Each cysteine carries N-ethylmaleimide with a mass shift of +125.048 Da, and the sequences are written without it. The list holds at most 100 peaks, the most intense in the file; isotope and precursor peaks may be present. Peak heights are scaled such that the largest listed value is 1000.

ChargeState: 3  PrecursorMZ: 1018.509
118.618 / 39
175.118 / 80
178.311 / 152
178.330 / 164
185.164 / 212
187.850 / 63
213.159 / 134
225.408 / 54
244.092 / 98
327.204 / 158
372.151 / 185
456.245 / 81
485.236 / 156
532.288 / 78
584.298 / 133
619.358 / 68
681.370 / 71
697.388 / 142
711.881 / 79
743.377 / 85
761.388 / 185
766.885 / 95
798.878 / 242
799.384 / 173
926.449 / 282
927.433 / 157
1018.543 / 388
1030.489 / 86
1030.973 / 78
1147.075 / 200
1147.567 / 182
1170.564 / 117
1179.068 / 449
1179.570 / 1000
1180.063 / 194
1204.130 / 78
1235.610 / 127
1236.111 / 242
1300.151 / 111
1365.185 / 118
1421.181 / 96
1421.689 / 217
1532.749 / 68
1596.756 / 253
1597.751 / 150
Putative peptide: IVNEQLPLSPHQTPPIDTM(+15.99)PGWTFYR (good, 90%)
Formula: C140H209N35O40S
Share of listed intensity explained: 74%
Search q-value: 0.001
Residues the ladder does not order: I1-V2, P7-S9, P10-T13, P14-M19, P20-Y25
Identified fragments: {"175.118": "y1", "185.164": "a2", "213.159": "b2", "244.092": "internal NE", "327.204": "b3", "372.151": "internal NEQ", "456.245": "b4", "485.236": "internal NEQL", "532.288": "internal PLSPH", "584.298": "b5", "697.388": "b6", "798.878": "y13 2+", "799.384": "y13 2+ M+1", "926.449": "y7", "1030.489": "y17 2+", "1147.075": "y20-CH4SO 2+", "1147.567": "y20-CH4SO 2+ M+1", "1170.564": "y20-NH3 2+", "1179.068": "y20 2+", "1179.570": "y20 2+ M+1", "1180.063": "y20 2+ M+2", "1235.610": "y21 2+", "1236.111": "y21 2+ M+1", "1421.181": "y24 2+", "1421.689": "y24 2+ M+1", "1532.749": "y13-CH4SO", "1596.756": "y13", "1597.751": "y13 M+1"}

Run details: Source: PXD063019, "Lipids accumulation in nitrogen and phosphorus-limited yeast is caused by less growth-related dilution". Species listed for the study: Yarrowia lipolytica and Rhodotorula toruloides. Sample details: strain: IFO0880; material: cells; method: label-free data-dependent acquisition, Orbitrap Fusion Lumos. Digest: trypsin. Fragmentation: HCD.